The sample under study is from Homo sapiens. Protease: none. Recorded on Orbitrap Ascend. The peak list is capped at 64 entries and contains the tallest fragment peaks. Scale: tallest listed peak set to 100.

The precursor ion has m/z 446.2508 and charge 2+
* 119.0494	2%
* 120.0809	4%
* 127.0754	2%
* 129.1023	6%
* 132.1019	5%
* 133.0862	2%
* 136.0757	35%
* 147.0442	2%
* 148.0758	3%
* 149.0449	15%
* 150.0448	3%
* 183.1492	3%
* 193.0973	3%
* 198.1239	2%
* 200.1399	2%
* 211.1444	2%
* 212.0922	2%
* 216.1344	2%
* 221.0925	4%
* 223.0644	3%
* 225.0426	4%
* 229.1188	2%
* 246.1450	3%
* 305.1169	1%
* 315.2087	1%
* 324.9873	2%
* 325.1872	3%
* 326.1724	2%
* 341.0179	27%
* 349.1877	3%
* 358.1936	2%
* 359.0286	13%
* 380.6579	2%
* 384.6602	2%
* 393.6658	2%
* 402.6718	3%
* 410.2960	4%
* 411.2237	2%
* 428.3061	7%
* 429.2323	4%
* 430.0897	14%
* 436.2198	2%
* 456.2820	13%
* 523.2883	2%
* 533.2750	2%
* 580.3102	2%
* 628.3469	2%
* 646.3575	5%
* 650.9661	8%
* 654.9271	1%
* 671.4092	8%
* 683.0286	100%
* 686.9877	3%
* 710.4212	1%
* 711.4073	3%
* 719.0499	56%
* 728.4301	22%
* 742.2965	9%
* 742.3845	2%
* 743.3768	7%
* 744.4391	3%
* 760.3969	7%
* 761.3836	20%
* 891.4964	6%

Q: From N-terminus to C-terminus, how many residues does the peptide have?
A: 8 residues long.

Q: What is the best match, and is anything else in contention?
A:
1. YGSKPLNI (99%)

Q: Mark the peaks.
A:
- 136.0757: immonium Y
- 728.4301: y7
- 456.2820: y4
- 671.4092: y6
- 760.3969: b7
- 743.3768: b7-NH3
- 891.4964: precursor
- 132.1019: y1
- 646.3575: b6
- 221.0925: b2
- 193.0973: a2
- 246.1450: y2
- 325.1872: internal PLN
- 711.4073: y7-NH3
- 229.1188: y2-NH3
- 436.2198: b4
- 533.2750: b5
- 742.3845: b7-H2O
- 628.3469: b6-H2O
- 710.4212: y7-H2O

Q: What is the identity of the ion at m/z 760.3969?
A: mz=760.3969; ion=b7; description=the first 7 residues (YGSKPLN), charge 1+

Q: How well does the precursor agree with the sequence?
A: The error is +1.0 ppm, given a calculated m/z of 446.2504.